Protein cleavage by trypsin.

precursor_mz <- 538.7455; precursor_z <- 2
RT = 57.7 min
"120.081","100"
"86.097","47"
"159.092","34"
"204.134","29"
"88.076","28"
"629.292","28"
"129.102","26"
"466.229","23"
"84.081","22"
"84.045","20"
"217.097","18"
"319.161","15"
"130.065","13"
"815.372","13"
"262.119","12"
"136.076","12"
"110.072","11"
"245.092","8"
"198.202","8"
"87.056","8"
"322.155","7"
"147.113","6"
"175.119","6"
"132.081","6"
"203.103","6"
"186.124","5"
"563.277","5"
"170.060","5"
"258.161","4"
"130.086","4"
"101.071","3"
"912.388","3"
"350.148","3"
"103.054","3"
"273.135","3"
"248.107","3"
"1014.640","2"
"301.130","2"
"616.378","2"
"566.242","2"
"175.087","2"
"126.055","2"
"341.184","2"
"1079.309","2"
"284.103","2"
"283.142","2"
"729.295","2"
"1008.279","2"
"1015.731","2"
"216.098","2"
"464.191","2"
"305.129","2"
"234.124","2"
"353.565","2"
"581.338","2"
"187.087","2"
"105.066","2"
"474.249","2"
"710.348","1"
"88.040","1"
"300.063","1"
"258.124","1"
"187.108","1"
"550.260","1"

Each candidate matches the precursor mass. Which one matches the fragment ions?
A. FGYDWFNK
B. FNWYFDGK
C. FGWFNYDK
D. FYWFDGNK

Answer: B

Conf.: 99%
Matched peaks:
120.081,Imm-F
159.092,Imm-W
204.134,y2
629.292,y5
129.102,y1-18
466.229,y4
84.081,Imm-K-17
319.161,y3
815.372,y6
262.119,b2
136.076,Imm-Y
245.092,b2-17
87.056,Imm-N
322.155,WY-28 internal
147.113,y1
186.124,y2-18
130.086,y1-17
912.388,y7-17
350.148,WY internal
273.135,NW-28 internal
301.130,NW internal
464.191,NWY internal
234.124,a2
88.040,Imm-D
187.108,y2-17